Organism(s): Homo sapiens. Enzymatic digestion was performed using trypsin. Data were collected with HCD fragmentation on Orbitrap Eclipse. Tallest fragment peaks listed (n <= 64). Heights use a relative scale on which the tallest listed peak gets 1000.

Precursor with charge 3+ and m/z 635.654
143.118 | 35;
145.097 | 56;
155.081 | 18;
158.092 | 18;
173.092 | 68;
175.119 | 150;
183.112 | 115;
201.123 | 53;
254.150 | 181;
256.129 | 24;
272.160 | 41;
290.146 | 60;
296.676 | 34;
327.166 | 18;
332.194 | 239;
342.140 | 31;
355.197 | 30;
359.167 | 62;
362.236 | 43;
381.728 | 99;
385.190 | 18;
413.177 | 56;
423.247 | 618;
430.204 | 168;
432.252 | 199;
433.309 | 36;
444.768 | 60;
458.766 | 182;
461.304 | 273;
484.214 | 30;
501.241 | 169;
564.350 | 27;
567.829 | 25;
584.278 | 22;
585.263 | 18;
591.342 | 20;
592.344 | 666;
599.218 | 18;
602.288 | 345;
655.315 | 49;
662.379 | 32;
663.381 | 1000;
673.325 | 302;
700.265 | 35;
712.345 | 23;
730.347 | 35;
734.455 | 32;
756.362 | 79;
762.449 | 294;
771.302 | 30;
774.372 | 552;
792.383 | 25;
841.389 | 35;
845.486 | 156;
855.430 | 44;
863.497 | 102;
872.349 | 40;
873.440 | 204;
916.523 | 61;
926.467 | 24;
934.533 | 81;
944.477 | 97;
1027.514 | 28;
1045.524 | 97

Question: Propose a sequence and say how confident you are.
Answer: [TMTpro]-GVMAVTAVTATAAS[Phospho]DR
Chance of being right: 99%

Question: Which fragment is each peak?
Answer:
- 145.10: internal TA-CO
- 155.08: internal TA-H2O
- 158.09: y1-NH3
- 173.09: internal TA
- 175.12: y1
- 183.11: internal VT-H2O
- 201.12: internal VT
- 254.15: internal AVT-H2O
- 272.16: internal AVT
- 290.15: y2
- 359.17: y3-H3PO4
- 362.24: b1
- 430.20: y4-H3PO4
- 433.31: a2
- 461.30: b2
- 501.24: y5-H3PO4
- 564.35: a3
- 592.34: b3
- 599.22: y5
- 602.29: y6-H3PO4
- 663.38: b4
- 673.33: y7-H3PO4
- 700.27: y6
- 734.46: a5
- 762.45: b5
- 771.30: y7
- 774.37: y8-H3PO4
- 845.49: b6-H2O
- 863.50: b6
- 872.35: y8
- 873.44: y9-H3PO4
- 916.52: b7-H2O
- 934.53: b7
- 944.48: y10-H3PO4
- 1045.52: y11-H3PO4

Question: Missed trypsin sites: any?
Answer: No missed sites.

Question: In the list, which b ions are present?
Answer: b1, b2, b3, b4, b5, b6 and b7.

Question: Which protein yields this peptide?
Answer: Hepatoma-derived growth factor-related protein 2 (HDGFL2, Q7Z4V5), residues 124 to 139.